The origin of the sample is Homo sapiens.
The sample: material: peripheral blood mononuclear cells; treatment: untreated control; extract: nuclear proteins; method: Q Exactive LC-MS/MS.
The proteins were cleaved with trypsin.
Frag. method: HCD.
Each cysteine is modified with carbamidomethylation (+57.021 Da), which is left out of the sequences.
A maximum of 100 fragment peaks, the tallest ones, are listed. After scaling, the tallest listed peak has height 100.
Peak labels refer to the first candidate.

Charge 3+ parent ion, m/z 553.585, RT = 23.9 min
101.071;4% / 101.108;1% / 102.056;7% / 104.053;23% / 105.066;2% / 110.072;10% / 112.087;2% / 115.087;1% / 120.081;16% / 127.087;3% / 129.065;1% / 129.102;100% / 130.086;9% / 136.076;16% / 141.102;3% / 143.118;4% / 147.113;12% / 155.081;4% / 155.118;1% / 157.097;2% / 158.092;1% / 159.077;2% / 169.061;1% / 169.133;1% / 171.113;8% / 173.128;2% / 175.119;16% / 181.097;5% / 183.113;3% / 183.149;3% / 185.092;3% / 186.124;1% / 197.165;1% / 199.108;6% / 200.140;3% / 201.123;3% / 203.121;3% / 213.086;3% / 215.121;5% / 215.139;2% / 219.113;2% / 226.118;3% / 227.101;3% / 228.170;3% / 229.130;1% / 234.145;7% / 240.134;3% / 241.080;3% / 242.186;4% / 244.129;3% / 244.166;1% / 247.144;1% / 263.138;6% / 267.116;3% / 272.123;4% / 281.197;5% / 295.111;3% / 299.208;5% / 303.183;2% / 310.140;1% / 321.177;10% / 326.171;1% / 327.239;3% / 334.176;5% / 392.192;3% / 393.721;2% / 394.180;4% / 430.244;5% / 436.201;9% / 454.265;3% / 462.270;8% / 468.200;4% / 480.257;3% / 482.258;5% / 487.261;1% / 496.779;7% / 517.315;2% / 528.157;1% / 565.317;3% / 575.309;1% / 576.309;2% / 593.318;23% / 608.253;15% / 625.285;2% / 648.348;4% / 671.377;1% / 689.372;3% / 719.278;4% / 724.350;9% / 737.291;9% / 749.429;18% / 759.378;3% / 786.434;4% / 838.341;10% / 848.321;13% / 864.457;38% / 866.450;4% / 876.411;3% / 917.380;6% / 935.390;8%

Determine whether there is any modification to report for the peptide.
None.

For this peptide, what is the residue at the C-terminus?
Lysine [K].

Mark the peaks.
147.113  y1 +K
234.145  y2 +S
321.177  y3 +S
436.201  y4 +D
608.253  y6 +GD
737.291  y7 +E
838.341  y8 +T
935.390  y9 +P
468.200  y9++
200.140  b2 +KA
299.208  b3 +V
462.270  b4 +Y
593.318  b5 +M
724.350  b6 +M
129.102  y1-H2O
130.086  y1-NH3
267.116  y5-H2O++
719.278  y7-H2O
917.380  y9-H2O
183.113  b2-NH3
281.197  b3-H2O
141.102  b3-H2O++
101.108  a1
565.317  a5
334.176  internal AVY
394.180  internal VYM
102.056  imm. E
104.053  imm. M
136.076  imm. Y

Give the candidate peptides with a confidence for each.
1. KAVYMMPTEGDDSSK - very high

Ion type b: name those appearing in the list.
b2, b3, b4, b5 and b6.

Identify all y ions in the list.
y1, y2, y3, y4, y6, y7, y8 and y9.

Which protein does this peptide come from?
Ubiquitin carboxyl-terminal hydrolase 7 (USP7, Q93009), residues 240 to 254.